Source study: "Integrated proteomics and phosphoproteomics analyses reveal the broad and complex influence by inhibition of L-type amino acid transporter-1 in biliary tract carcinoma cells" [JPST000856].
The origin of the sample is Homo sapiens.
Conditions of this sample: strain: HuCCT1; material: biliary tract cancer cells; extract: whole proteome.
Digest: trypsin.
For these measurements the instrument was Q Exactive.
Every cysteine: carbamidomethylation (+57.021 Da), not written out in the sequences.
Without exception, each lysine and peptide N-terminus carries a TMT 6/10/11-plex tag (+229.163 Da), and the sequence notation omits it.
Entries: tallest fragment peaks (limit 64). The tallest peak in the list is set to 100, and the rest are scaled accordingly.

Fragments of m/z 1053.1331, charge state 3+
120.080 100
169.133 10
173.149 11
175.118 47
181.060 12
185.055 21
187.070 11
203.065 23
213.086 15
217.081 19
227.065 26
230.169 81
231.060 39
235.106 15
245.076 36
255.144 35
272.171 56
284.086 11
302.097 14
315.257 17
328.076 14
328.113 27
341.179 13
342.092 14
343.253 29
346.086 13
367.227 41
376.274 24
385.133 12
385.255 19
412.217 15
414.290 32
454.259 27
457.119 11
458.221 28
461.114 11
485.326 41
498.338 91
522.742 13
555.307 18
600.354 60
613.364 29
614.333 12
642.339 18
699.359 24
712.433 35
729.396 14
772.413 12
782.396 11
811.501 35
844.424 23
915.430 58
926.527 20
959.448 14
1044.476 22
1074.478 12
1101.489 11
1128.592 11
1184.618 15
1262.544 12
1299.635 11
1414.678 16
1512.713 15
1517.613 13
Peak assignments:
175.118	y1
272.171	y2
385.255	y3
498.338	y4
613.364	y5
712.433	y6
811.501	y7
926.527	y8
1184.618	y11
1414.678	y13
367.227	b1
454.259	b2
555.307	b3
642.339	b4
699.359	b5
915.430	b7
458.221	b7++
1044.476	b8
522.742	b8++
1101.489	b9
1517.613	b13
255.144	y2-NH3
341.179	b5-H2O++
782.396	b6-H2O
187.070	internal EG
203.065	internal DD-CO
213.086	internal PD
217.081	internal TD
227.065	internal DE-H2O
231.060	internal DD
245.076	internal DE
284.086	internal DEG-H2O
302.097	internal DEG
328.113	internal PDD
385.133	internal PDDG
230.169	tag ion
Sequence: HSTSGTDEGEDGDEPDDGSNDVVDLLPR (prob. 0.99)
Modified residues: only the fixed ones
Matched intensity: 63%
Bond coverage: 19 of 27
Stretches of unproven order: T6-D7, E10-D13, E14-P15, G18-N20